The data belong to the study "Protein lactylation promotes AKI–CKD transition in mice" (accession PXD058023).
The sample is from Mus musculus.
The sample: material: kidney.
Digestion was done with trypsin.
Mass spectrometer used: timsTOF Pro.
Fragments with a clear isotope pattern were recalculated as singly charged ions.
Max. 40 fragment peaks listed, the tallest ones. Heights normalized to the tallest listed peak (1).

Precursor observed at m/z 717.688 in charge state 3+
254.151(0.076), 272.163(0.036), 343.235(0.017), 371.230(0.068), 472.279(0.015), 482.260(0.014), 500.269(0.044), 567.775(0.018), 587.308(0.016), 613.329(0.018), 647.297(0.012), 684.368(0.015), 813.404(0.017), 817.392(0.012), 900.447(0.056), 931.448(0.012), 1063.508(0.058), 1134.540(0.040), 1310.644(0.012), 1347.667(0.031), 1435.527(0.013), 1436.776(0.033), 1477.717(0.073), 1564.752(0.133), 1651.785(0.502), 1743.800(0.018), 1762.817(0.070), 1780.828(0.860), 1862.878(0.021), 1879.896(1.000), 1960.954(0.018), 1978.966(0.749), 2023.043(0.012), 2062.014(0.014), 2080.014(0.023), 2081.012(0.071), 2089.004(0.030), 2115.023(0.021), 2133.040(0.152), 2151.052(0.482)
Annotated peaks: y5 at 613.33, y6 +A at 684.37, y7 +E at 813.40, y8 +S at 900.45, y9 +Y at 1063.51, y10 +A at 1134.54, y10++ at 567.78, y12 +EK(hib) at 1477.72, y13 +S at 1564.75, y14 +S at 1651.79, y15 +E at 1780.83, y16 +V at 1879.90, y17 +V at 1978.97, y18 +T at 2080.01, b3 +ATV at 272.16, b4 +V at 371.23, b5 +E at 500.27, b6 +S at 587.31, y14-H2O++ at 817.39, y15-H2O at 1762.82, y16-NH3 at 1862.88, y16-H2O++ at 931.45, y17-H2O at 1960.95, y18-H2O at 2062.01, b3-H2O at 254.15, b5-H2O at 482.26, a4 at 343.24, a5 at 472.28, p at 2151.05
Likeliest peptide: ATVVESSEK(hib)AYSEAHEISK
P(correct): 90%
Runners-up: none close
Intensity explained: 92%
Cleavages seen: 13 of 18
From protein: 14-3-3 protein gamma (Ywhag, P61982)
Protein positions: 144-162
Neutral mass: 2150.042 Da
Residues whose order the peaks leave open: E8-K9, H15-K19